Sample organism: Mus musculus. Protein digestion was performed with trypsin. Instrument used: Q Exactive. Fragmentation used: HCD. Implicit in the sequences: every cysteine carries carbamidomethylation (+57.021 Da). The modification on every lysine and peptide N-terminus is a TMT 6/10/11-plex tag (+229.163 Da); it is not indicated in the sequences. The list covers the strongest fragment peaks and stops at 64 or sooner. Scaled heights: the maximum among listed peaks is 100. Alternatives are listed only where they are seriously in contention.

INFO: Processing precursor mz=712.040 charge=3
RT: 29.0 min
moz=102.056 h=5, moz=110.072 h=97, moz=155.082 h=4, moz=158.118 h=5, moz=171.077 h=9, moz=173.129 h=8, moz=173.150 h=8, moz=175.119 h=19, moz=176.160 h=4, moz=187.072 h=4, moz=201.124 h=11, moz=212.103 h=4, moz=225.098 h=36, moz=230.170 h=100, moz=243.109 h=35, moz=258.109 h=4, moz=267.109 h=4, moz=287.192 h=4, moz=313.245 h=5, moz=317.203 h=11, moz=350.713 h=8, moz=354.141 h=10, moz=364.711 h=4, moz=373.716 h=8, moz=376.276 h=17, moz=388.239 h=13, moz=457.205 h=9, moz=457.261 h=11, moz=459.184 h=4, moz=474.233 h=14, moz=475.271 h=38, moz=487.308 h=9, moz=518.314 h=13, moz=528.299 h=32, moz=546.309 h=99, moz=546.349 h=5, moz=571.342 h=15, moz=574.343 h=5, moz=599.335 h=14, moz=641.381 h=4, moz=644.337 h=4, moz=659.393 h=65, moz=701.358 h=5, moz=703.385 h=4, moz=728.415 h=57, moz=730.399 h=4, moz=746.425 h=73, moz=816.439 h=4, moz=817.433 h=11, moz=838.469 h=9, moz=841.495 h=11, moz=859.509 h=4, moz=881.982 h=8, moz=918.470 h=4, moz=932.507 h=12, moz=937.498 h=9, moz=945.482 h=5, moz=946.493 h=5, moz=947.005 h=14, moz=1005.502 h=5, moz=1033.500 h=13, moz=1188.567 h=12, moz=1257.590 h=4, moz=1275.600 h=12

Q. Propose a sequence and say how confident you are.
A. SASALSISGGEEKSEHS - very strong, 99%

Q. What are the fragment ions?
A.
y2	243.109
y4	459.184
y5	816.439
y6	945.482
y9	1188.567
y10	1275.600
b1	317.203
b2	388.239
b3	475.271
b4	546.309
b5	659.393
b6	746.425
b7	859.509
b13^2	838.469
b14^2	881.982
y2-18	225.098
y3-18	354.141
y10-18	1257.590
b3-18	457.261
b4-18	528.299
b5-18	641.381
b6-18	728.415
b7-18	841.495
b15-18^2	937.498
a4	518.314
int. LS-28	173.129
int. GE	187.072
int. LS	201.124
int. EH	267.109
int. EK	487.308
int. EKS	574.343
int. EEKS	703.385
imm E	102.056
imm H	110.072
cleaved tag	230.170
y6+i	946.493

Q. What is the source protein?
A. Nebulin (Neb, A0A571BF58), residues 7392 to 7408; number of other genes with the same peptide: 1.